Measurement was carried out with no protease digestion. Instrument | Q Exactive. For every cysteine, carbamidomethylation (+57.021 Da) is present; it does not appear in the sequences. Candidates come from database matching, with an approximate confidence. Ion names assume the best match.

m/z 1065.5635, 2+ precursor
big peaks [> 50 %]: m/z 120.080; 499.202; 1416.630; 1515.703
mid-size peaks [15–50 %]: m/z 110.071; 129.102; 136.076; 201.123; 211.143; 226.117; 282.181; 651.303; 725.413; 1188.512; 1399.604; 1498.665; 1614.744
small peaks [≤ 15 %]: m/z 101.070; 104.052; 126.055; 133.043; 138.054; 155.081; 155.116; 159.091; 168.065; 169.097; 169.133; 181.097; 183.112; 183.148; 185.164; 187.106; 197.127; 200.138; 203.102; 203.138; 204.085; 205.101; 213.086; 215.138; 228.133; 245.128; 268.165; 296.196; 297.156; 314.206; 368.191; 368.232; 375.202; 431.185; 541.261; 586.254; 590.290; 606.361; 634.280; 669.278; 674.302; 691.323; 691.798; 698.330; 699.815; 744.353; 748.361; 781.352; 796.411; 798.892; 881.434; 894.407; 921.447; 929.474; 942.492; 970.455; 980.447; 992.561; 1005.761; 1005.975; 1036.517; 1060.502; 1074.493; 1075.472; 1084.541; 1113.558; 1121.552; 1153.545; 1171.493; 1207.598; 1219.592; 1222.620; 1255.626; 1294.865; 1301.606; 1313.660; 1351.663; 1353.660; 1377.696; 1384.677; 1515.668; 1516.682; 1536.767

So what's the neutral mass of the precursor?
A neutral mass of 2129.112 Da follows from (m/z − 1.00728) × 2.

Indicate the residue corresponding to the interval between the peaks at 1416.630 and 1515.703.
The spacing of 99.073 matches valine (V), whose residue mass is 99.068.

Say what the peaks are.
y2: 203.138
b2: 228.133
b3: 375.202
b5: 590.290
b7: 748.361
b10: 1074.493
b11: 1188.512
b12: 1301.606
b13: 1416.630
b14: 1515.703
b6-17: 674.302
b11-17: 1171.493
b13-17: 1399.604
b14-17: 1498.665
a1: 101.070
a2: 200.138
int(ISL-18): 296.196
int(ISL): 314.206
int(PDNNLD): 669.278
F immonium: 120.080

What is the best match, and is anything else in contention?
QVFTNTGPDNNLDVVISLLA - 0.99

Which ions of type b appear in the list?
b2, b3, b5, b7, b10, b11, b12, b13 and b14.